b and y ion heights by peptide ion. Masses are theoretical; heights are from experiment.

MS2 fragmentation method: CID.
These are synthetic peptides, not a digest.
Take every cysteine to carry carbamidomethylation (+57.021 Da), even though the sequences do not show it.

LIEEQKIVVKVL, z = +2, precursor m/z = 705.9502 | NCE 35
moz: 227.175 intensity: 0.11 assignment: b2+ / moz: 231.170 intensity: 0.03 assignment: y2+ / moz: 356.218 intensity: 0.05 assignment: b3+ / moz: 359.265 intensity: 0.19 assignment: y3+ / moz: 427.753 intensity: 0.03 assignment: b7++ / moz: 458.334 intensity: 0.09 assignment: y4+ / moz: 463.823 intensity: 0.08 assignment: y8++ / moz: 477.287 intensity: 0.05 assignment: b8++ /
moz: 485.261 intensity: 0.08 assignment: b4+ / moz: 528.345 intensity: 0.09 assignment: y9++ / moz: 557.402 intensity: 0.17 assignment: y5+ / moz: 590.869 intensity: 0.27 assignment: b10++ / moz: 592.866 intensity: 0.34 assignment: y10++ / moz: 613.319 intensity: 0.17 assignment: b5+ / moz: 640.403 intensity: 1.00 assignment: b11++ / moz: 649.408 intensity: 0.41 assignment: y11++ /
moz: 670.486 intensity: 0.58 assignment: y6+ / moz: 741.414 intensity: 0.31 assignment: b6+ / moz: 798.581 intensity: 0.34 assignment: y7+ / moz: 854.498 intensity: 0.38 assignment: b7+ / moz: 926.640 intensity: 0.17 assignment: y8+ / moz: 953.567 intensity: 0.41 assignment: b8+ / moz: 1052.635 intensity: 0.81 assignment: b9+ / moz: 1055.682 intensity: 0.11 assignment: y9+ /
moz: 1180.730 intensity: 0.09 assignment: b10+ / moz: 1184.725 intensity: 0.11 assignment: y10+

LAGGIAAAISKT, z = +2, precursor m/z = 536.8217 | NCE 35
moz: 185.128 intensity: 0.04 assignment: b2+ / moz: 242.150 intensity: 0.02 assignment: b3+ / moz: 248.160 intensity: 0.03 assignment: y2+ / moz: 299.171 intensity: 0.05 assignment: b4+ / moz: 335.193 intensity: 0.11 assignment: y3+ / moz: 412.255 intensity: 0.16 assignment: b5+ / moz: 416.250 intensity: 0.11 assignment: y9++ / moz: 444.761 intensity: 0.02 assignment: y10++ /
moz: 448.277 intensity: 0.05 assignment: y4+ / moz: 477.293 intensity: 1.00 assignment: b11++ / moz: 480.280 intensity: 0.06 assignment: y11++ / moz: 483.293 intensity: 0.31 assignment: b6+ / moz: 519.314 intensity: 0.23 assignment: y5+ / moz: 554.330 intensity: 0.12 assignment: b7+ / moz: 590.351 intensity: 0.10 assignment: y6+ / moz: 625.367 intensity: 0.15 assignment: b8+ /
moz: 661.388 intensity: 0.27 assignment: y7+ / moz: 738.451 intensity: 0.33 assignment: b9+ / moz: 774.472 intensity: 0.03 assignment: y8+ / moz: 825.483 intensity: 0.19 assignment: b10+ / moz: 831.493 intensity: 0.14 assignment: y9+ / moz: 888.515 intensity: 0.19 assignment: y10+ / moz: 953.578 intensity: 0.17 assignment: b11+ / moz: 959.552 intensity: 0.03 assignment: y11+

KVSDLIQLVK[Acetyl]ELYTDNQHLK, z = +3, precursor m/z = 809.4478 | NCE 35
moz: 260.197 intensity: 0.04 assignment: y2+ / moz: 272.160 intensity: 0.01 assignment: b5++ / moz: 320.182 intensity: 0.02 assignment: y5++ / moz: 397.256 intensity: 0.08 assignment: y3+ / moz: 428.220 intensity: 0.05 assignment: y7++ / moz: 430.230 intensity: 0.08 assignment: b4+ / moz: 449.274 intensity: 0.03 assignment: b8++ / moz: 498.808 intensity: 0.02 assignment: b9++ /
moz: 509.751 intensity: 0.08 assignment: y8++ / moz: 525.314 intensity: 0.07 assignment: y4+ / moz: 543.314 intensity: 0.10 assignment: b5+ / moz: 566.293 intensity: 0.08 assignment: y9++ / moz: 583.861 intensity: 0.08 assignment: b10++ / moz: 630.815 intensity: 0.07 assignment: y10++ / moz: 639.357 intensity: 0.32 assignment: y5+ / moz: 648.382 intensity: 0.21 assignment: b11++ /
moz: 656.398 intensity: 0.25 assignment: b6+ / moz: 704.924 intensity: 0.12 assignment: b12++ / moz: 715.867 intensity: 0.12 assignment: y11++ / moz: 754.384 intensity: 0.34 assignment: y6+ / moz: 765.402 intensity: 0.14 assignment: y12++ / moz: 784.456 intensity: 0.14 assignment: b7+ / moz: 786.456 intensity: 0.08 assignment: b13++ / moz: 821.944 intensity: 0.03 assignment: y13++ /
moz: 836.980 intensity: 0.06 assignment: b14++ / moz: 855.432 intensity: 0.71 assignment: y7+ / moz: 885.973 intensity: 0.20 assignment: y14++ / moz: 894.493 intensity: 0.04 assignment: b15++ / moz: 897.540 intensity: 0.19 assignment: b8+ / moz: 942.515 intensity: 0.20 assignment: y15++ / moz: 951.515 intensity: 0.03 assignment: b16++ / moz: 996.609 intensity: 0.36 assignment: b9+ /
moz: 999.057 intensity: 0.18 assignment: y16++ / moz: 1015.544 intensity: 0.07 assignment: b17++ / moz: 1018.495 intensity: 0.88 assignment: y8+ / moz: 1056.570 intensity: 0.10 assignment: y17++ / moz: 1084.073 intensity: 0.14 assignment: b18++ / moz: 1100.086 intensity: 1.00 assignment: y18++ / moz: 1131.579 intensity: 0.32 assignment: y9+ / moz: 1140.615 intensity: 0.48 assignment: b19++ /
moz: 1149.621 intensity: 0.82 assignment: y19++ / moz: 1166.714 intensity: 0.09 assignment: b10+ / moz: 1260.622 intensity: 0.24 assignment: y10+ / moz: 1295.757 intensity: 0.17 assignment: b11+ / moz: 1408.841 intensity: 0.10 assignment: b12+ / moz: 1430.727 intensity: 0.13 assignment: y11+ / moz: 1529.796 intensity: 0.03 assignment: y12+ / moz: 1571.904 intensity: 0.03 assignment: b13+ /
moz: 1642.880 intensity: 0.01 assignment: y13+ / moz: 1787.979 intensity: 0.01 assignment: b15+

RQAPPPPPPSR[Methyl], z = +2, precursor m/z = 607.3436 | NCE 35
moz: 189.135 intensity: 0.17 assignment: y1+ / moz: 275.658 intensity: 0.37 assignment: b5++ / moz: 285.167 intensity: 0.09 assignment: b2+ / moz: 324.185 intensity: 0.20 assignment: b6++ / moz: 332.692 intensity: 0.05 assignment: y6++ / moz: 356.204 intensity: 0.40 assignment: b3+ / moz: 372.711 intensity: 0.31 assignment: b7++ / moz: 373.219 intensity: 0.08 assignment: y3+ /
moz: 381.219 intensity: 0.04 assignment: y7++ / moz: 421.238 intensity: 0.17 assignment: b8++ / moz: 429.745 intensity: 0.16 assignment: y8++ / moz: 453.257 intensity: 0.19 assignment: b4+ / moz: 465.264 intensity: 0.02 assignment: y9++ / moz: 470.272 intensity: 0.09 assignment: y4+ / moz: 529.293 intensity: 0.24 assignment: y10++ / moz: 550.310 intensity: 0.32 assignment: b5+ /
moz: 567.325 intensity: 0.35 assignment: y5+ / moz: 647.362 intensity: 0.25 assignment: b6+ / moz: 664.378 intensity: 0.19 assignment: y6+ / moz: 744.415 intensity: 0.30 assignment: b7+ / moz: 761.430 intensity: 0.21 assignment: y7+ / moz: 841.468 intensity: 0.09 assignment: b8+ / moz: 858.483 intensity: 1.00 assignment: y8+ / moz: 929.520 intensity: 0.25 assignment: y9+ /
moz: 938.521 intensity: 0.07 assignment: b9+ / moz: 1025.553 intensity: 0.53 assignment: b10+ / moz: 1057.579 intensity: 0.37 assignment: y10+

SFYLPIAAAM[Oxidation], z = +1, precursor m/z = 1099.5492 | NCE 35
moz: 379.165 intensity: 0.06 assignment: y4+ / moz: 398.171 intensity: 0.04 assignment: b3+ / moz: 492.249 intensity: 0.02 assignment: y5+ / moz: 511.255 intensity: 0.06 assignment: b4+ / moz: 589.301 intensity: 1.00 assignment: y6+ / moz: 608.308 intensity: 0.07 assignment: b5+ / moz: 702.385 intensity: 0.22 assignment: y7+ / moz: 721.392 intensity: 0.18 assignment: b6+ /
moz: 792.429 intensity: 0.27 assignment: b7+ / moz: 863.466 intensity: 0.46 assignment: b8+ / moz: 865.449 intensity: 0.12 assignment: y8+ / moz: 934.503 intensity: 0.59 assignment: b9+

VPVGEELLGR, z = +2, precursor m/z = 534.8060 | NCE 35
moz: 197.128 intensity: 0.06 assignment: b2+ / moz: 232.140 intensity: 0.03 assignment: y2+ / moz: 296.197 intensity: 0.03 assignment: b3+ / moz: 345.224 intensity: 0.03 assignment: y3+ / moz: 353.218 intensity: 0.01 assignment: b4+ / moz: 436.745 intensity: 0.03 assignment: y8++ / moz: 458.309 intensity: 0.04 assignment: y4+ / moz: 482.261 intensity: 0.03 assignment: b5+ /
moz: 485.272 intensity: 1.00 assignment: y9++ / moz: 587.351 intensity: 0.05 assignment: y5+ / moz: 611.304 intensity: 0.02 assignment: b6+ / moz: 716.394 intensity: 0.03 assignment: y6+ / moz: 724.388 intensity: 0.01 assignment: b7+ / moz: 773.415 intensity: 0.23 assignment: y7+ / moz: 837.472 intensity: 0.02 assignment: b8+ / moz: 872.484 intensity: 0.15 assignment: y8+ /
moz: 969.536 intensity: 0.02 assignment: y9+

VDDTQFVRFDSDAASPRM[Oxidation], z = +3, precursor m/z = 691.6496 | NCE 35
moz: 215.103 intensity: 0.05 assignment: b2+ / moz: 289.142 intensity: 0.02 assignment: y5++ / moz: 330.130 intensity: 0.07 assignment: b3+ / moz: 382.174 intensity: 0.01 assignment: y7++ / moz: 419.207 intensity: 0.18 assignment: y3+ / moz: 425.690 intensity: 0.03 assignment: y8++ / moz: 431.177 intensity: 0.11 assignment: b4+ / moz: 481.241 intensity: 0.10 assignment: b8++ /
moz: 483.203 intensity: 0.03 assignment: y9++ / moz: 506.239 intensity: 0.19 assignment: y4+ / moz: 554.775 intensity: 0.05 assignment: b9++ / moz: 556.737 intensity: 0.07 assignment: y10++ / moz: 559.236 intensity: 0.20 assignment: b5+ / moz: 577.276 intensity: 0.95 assignment: y5+ / moz: 612.288 intensity: 0.55 assignment: b10++ / moz: 634.788 intensity: 0.75 assignment: y11++ /
moz: 648.313 intensity: 0.64 assignment: y6+ / moz: 655.804 intensity: 0.35 assignment: b11++ / moz: 684.322 intensity: 0.10 assignment: y12++ / moz: 706.304 intensity: 0.13 assignment: b6+ / moz: 713.318 intensity: 0.24 assignment: b12++ / moz: 748.836 intensity: 1.00 assignment: b13++ / moz: 757.856 intensity: 0.90 assignment: y13++ / moz: 763.340 intensity: 0.30 assignment: y7+ /
moz: 784.355 intensity: 0.29 assignment: b14++ / moz: 805.373 intensity: 0.36 assignment: b7+ / moz: 821.886 intensity: 0.33 assignment: y14++ / moz: 827.871 intensity: 0.13 assignment: b15++ / moz: 850.372 intensity: 0.41 assignment: y8+ / moz: 872.410 intensity: 0.36 assignment: y15++ / moz: 876.397 intensity: 0.03 assignment: b16++ / moz: 929.923 intensity: 1.00 assignment: y16++ /
moz: 954.448 intensity: 0.03 assignment: b17++ / moz: 961.474 intensity: 0.13 assignment: b8+ / moz: 965.399 intensity: 0.10 assignment: y9+ / moz: 987.437 intensity: 0.34 assignment: y17++ / moz: 1108.542 intensity: 0.04 assignment: b9+ / moz: 1112.468 intensity: 0.08 assignment: y10+ / moz: 1223.569 intensity: 0.04 assignment: b10+ / moz: 1310.601 intensity: 0.02 assignment: b11+ /
moz: 1425.628 intensity: 0.02 assignment: b12+

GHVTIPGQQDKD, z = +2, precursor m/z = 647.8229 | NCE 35
moz: 195.088 intensity: 0.06 assignment: b2+ / moz: 294.156 intensity: 0.12 assignment: b3+ / moz: 377.167 intensity: 0.09 assignment: y3+ / moz: 395.204 intensity: 0.08 assignment: b4+ / moz: 501.249 intensity: 0.02 assignment: y9++ / moz: 505.225 intensity: 0.03 assignment: y4+ / moz: 508.288 intensity: 0.29 assignment: b5+ / moz: 517.257 intensity: 0.02 assignment: b10++ /
moz: 581.304 intensity: 0.04 assignment: b11++ / moz: 605.341 intensity: 0.03 assignment: b6+ / moz: 619.312 intensity: 0.04 assignment: y11++ / moz: 633.284 intensity: 0.02 assignment: y5+ / moz: 690.305 intensity: 0.02 assignment: y6+ / moz: 787.358 intensity: 1.00 assignment: y7+ / moz: 790.421 intensity: 0.02 assignment: b8+ / moz: 900.442 intensity: 0.10 assignment: y8+ /
moz: 918.479 intensity: 0.03 assignment: b9+ / moz: 1001.490 intensity: 0.28 assignment: y9+ / moz: 1033.506 intensity: 0.04 assignment: b10+ / moz: 1100.558 intensity: 0.17 assignment: y10+

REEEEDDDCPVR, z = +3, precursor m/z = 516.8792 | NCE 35
moz: 175.119 intensity: 0.23 assignment: y1+ / moz: 186.124 intensity: 0.07 assignment: y3++ / moz: 266.139 intensity: 0.13 assignment: y4++ / moz: 274.187 intensity: 0.05 assignment: y2+ / moz: 286.151 intensity: 0.04 assignment: b2+ / moz: 323.652 intensity: 0.13 assignment: y5++ / moz: 337.143 intensity: 0.07 assignment: b5++ / moz: 371.240 intensity: 0.95 assignment: y3+ /
moz: 381.166 intensity: 0.12 assignment: y6++ / moz: 394.656 intensity: 0.11 assignment: b6++ / moz: 415.194 intensity: 0.07 assignment: b3+ / moz: 438.679 intensity: 0.16 assignment: y7++ / moz: 452.170 intensity: 0.27 assignment: b7++ / moz: 503.201 intensity: 0.04 assignment: y8++ / moz: 509.683 intensity: 0.38 assignment: b8++ / moz: 531.271 intensity: 0.39 assignment: y4+ /
moz: 544.236 intensity: 0.19 assignment: b4+ / moz: 567.722 intensity: 0.02 assignment: y9++ / moz: 589.699 intensity: 1.00 assignment: b9++ / moz: 632.243 intensity: 0.01 assignment: y10++ / moz: 638.225 intensity: 0.02 assignment: b10++ / moz: 646.298 intensity: 0.20 assignment: y5+ / moz: 673.279 intensity: 0.25 assignment: b5+ / moz: 687.759 intensity: 0.71 assignment: b11++ /
moz: 761.325 intensity: 0.10 assignment: y6+ / moz: 788.306 intensity: 0.11 assignment: b6+ / moz: 876.352 intensity: 0.05 assignment: y7+ / moz: 903.333 intensity: 0.10 assignment: b7+ / moz: 1018.360 intensity: 0.05 assignment: b8+ / moz: 1178.390 intensity: 0.03 assignment: b9+

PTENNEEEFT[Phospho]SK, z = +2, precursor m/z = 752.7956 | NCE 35
moz: 415.159 intensity: 0.01 assignment: y3+ / moz: 562.227 intensity: 0.01 assignment: y4+ / moz: 685.279 intensity: 0.02 assignment: b6+ / moz: 691.270 intensity: 0.01 assignment: y5+ / moz: 704.269 intensity: 1.00 assignment: y11++ / moz: 814.321 intensity: 0.01 assignment: b7+ / moz: 820.312 intensity: 0.01 assignment: y6+ / moz: 943.364 intensity: 0.02 assignment: b8+ /
moz: 1063.398 intensity: 0.01 assignment: y8+ / moz: 1090.432 intensity: 0.01 assignment: b9+ / moz: 1177.441 intensity: 0.02 assignment: y9+ / moz: 1306.484 intensity: 0.01 assignment: y10+

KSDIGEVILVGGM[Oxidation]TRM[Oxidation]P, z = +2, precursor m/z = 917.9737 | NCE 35
moz: 520.255 intensity: 0.05 assignment: y4+ / moz: 630.309 intensity: 0.16 assignment: b6+ / moz: 724.312 intensity: 0.16 assignment: y6+ / moz: 729.378 intensity: 0.26 assignment: b7+ / moz: 752.897 intensity: 0.05 assignment: y14++ / moz: 781.333 intensity: 0.95 assignment: y7+ / moz: 786.924 intensity: 0.21 assignment: b15++ / moz: 810.410 intensity: 0.11 assignment: y15++ /
moz: 842.462 intensity: 0.47 assignment: b8+ / moz: 853.926 intensity: 1.00 assignment: y16++ / moz: 860.442 intensity: 0.68 assignment: b16++ / moz: 880.402 intensity: 0.47 assignment: y8+ / moz: 955.546 intensity: 0.37 assignment: b9+ / moz: 993.486 intensity: 0.42 assignment: y9+ / moz: 1054.614 intensity: 0.89 assignment: b10+ / moz: 1106.570 intensity: 0.32 assignment: y10+ /
moz: 1111.636 intensity: 0.16 assignment: b11+ / moz: 1205.638 intensity: 0.16 assignment: y11+ / moz: 1391.702 intensity: 0.11 assignment: y13+ / moz: 1504.786 intensity: 0.16 assignment: y14+

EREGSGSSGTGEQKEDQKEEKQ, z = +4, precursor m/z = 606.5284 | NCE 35
moz: 275.171 intensity: 0.02 assignment: y2+ / moz: 286.151 intensity: 0.02 assignment: b2+ / moz: 331.179 intensity: 0.02 assignment: y5++ / moz: 352.154 intensity: 0.01 assignment: b7++ / moz: 387.863 intensity: 0.02 assignment: y9+++ / moz: 395.209 intensity: 0.25 assignment: y6++ / moz: 395.670 intensity: 0.13 assignment: b8++ / moz: 404.214 intensity: 0.04 assignment: y3+ /
moz: 415.194 intensity: 0.04 assignment: b3+ / moz: 430.549 intensity: 0.01 assignment: y10+++ / moz: 452.722 intensity: 0.08 assignment: y7++ / moz: 472.215 intensity: 0.01 assignment: b4+ / moz: 474.704 intensity: 0.02 assignment: b10++ / moz: 492.571 intensity: 0.09 assignment: y12+++ / moz: 503.215 intensity: 0.04 assignment: b11++ / moz: 517.243 intensity: 0.02 assignment: y8++ /
moz: 526.253 intensity: 0.13 assignment: y13+++ / moz: 533.257 intensity: 0.11 assignment: y4+ / moz: 545.260 intensity: 0.14 assignment: y14+++ / moz: 559.247 intensity: 0.05 assignment: b5+ / moz: 567.737 intensity: 0.01 assignment: b12++ / moz: 574.271 intensity: 0.28 assignment: y15+++ / moz: 581.291 intensity: 0.03 assignment: y9++ / moz: 588.254 intensity: 0.14 assignment: b17+++ /
moz: 616.269 intensity: 0.08 assignment: b6+ / moz: 622.289 intensity: 0.02 assignment: y17+++ / moz: 645.320 intensity: 0.06 assignment: y10++ / moz: 661.352 intensity: 0.04 assignment: y5+ / moz: 670.307 intensity: 0.01 assignment: y19+++ / moz: 673.966 intensity: 0.05 assignment: b19+++ / moz: 695.813 intensity: 0.01 assignment: b14++ / moz: 703.301 intensity: 0.14 assignment: b7+ /
moz: 709.842 intensity: 0.07 assignment: y11++ / moz: 713.321 intensity: 0.01 assignment: y20+++ / moz: 716.981 intensity: 0.06 assignment: b20+++ / moz: 738.352 intensity: 0.48 assignment: y12++ / moz: 759.679 intensity: 0.80 assignment: b21+++ / moz: 760.335 intensity: 0.12 assignment: b15++ / moz: 789.410 intensity: 0.25 assignment: y6+ / moz: 790.333 intensity: 0.14 assignment: b8+ /
moz: 817.387 intensity: 1.00 assignment: y14++ / moz: 847.354 intensity: 0.07 assignment: b9+ / moz: 860.903 intensity: 0.14 assignment: y15++ / moz: 881.877 intensity: 0.06 assignment: b17++ / moz: 904.437 intensity: 0.02 assignment: y7+ / moz: 932.930 intensity: 0.01 assignment: y17++ / moz: 945.925 intensity: 0.02 assignment: b18++ / moz: 948.402 intensity: 0.02 assignment: b10+ /
moz: 1074.967 intensity: 0.03 assignment: b20++ / moz: 1134.466 intensity: 0.03 assignment: b12+

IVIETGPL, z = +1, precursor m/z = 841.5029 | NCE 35
moz: 286.176 intensity: 0.02 assignment: y3+ / moz: 326.244 intensity: 0.16 assignment: b3+ / moz: 387.224 intensity: 0.26 assignment: y4+ / moz: 455.286 intensity: 0.20 assignment: b4+ / moz: 516.266 intensity: 0.28 assignment: y5+ / moz: 556.334 intensity: 0.38 assignment: b5+ / moz: 613.356 intensity: 1.00 assignment: b6+ / moz: 629.350 intensity: 0.39 assignment: y6+ /
moz: 710.408 intensity: 0.23 assignment: b7+ / moz: 728.419 intensity: 0.09 assignment: y7+

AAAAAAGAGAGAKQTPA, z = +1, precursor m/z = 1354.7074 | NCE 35
moz: 484.251 intensity: 0.02 assignment: b7+ / moz: 544.309 intensity: 0.03 assignment: y5+ / moz: 555.289 intensity: 0.05 assignment: b8+ / moz: 612.310 intensity: 0.05 assignment: b9+ / moz: 672.367 intensity: 0.04 assignment: y7+ / moz: 683.347 intensity: 0.10 assignment: b10+ / moz: 740.369 intensity: 0.02 assignment: b11+ / moz: 800.426 intensity: 0.06 assignment: y9+ /
moz: 811.406 intensity: 0.06 assignment: b12+ / moz: 928.485 intensity: 0.13 assignment: y11+ / moz: 939.501 intensity: 0.10 assignment: b13+ / moz: 999.522 intensity: 0.09 assignment: y12+ / moz: 1067.559 intensity: 0.51 assignment: b14+ / moz: 1070.559 intensity: 0.08 assignment: y13+ / moz: 1141.596 intensity: 0.07 assignment: y14+ / moz: 1168.607 intensity: 1.00 assignment: b15+ /
moz: 1212.633 intensity: 0.08 assignment: y15+ / moz: 1265.660 intensity: 0.03 assignment: b16+ / moz: 1283.670 intensity: 0.03 assignment: y16+